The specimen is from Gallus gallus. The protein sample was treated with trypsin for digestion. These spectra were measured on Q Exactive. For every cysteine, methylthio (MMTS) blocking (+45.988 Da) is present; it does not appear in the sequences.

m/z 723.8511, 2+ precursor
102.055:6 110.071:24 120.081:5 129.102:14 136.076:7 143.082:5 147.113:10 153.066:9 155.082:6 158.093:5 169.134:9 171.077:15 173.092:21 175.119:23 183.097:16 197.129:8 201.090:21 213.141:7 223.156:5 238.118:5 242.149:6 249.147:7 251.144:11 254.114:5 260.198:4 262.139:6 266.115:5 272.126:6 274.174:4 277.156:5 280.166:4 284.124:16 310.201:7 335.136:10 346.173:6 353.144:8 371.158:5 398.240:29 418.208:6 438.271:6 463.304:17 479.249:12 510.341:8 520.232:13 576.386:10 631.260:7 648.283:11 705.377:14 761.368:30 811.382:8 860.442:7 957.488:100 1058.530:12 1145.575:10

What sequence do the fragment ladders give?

Taking the precursor at m/z 723.8511 with its charge of 2+, we get a neutral mass of 1445.688 Da.

y ions in order from the C-terminus, measured from water plus a proton (19.018):
y1 147.113: +128.095 = K
y2 262.139: +115.026 = D
y4 520.232: +258.093 = maybe E + E
y5 648.283: +128.051 = Q
y6 761.368: +113.085 = L/I
y7 860.442: +99.074 = V
y8 957.488: +97.046 = P
y9 1058.530: +101.042 = T
y10 1145.575: +87.045 = S
From the end of the y ladder to the whole peptide (MH+): 301.12 = a gap consistent with D + W

Reading, N- to C-terminus: [gap 301.12]STPVLQ[gap 258.093]DK (unresolved stretches are given as masses). Mass does not tell L from I, so L stands for either.

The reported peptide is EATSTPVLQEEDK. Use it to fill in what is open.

Gap 301.12 -> EAT (301.127)
Gap 258.093 -> EE (258.085)
Total: 1445.689 Da calculated, 1445.688 Da from the precursor.

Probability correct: 0.99
Fragment annotation:
102.055: a1
129.102: y1-H2O
147.113: y1
169.134: internal PV-CO
173.092: a2
197.129: internal PV
201.090: b2
242.149: internal LQ
262.139: y2
284.124: b3-H2O
371.158: b4-H2O
438.271: internal PVLQ
479.249: y8 2+
520.232: y4
631.260: y5-NH3
648.283: y5
761.368: y6
860.442: y7
957.488: y8
1058.530: y9
1145.575: y10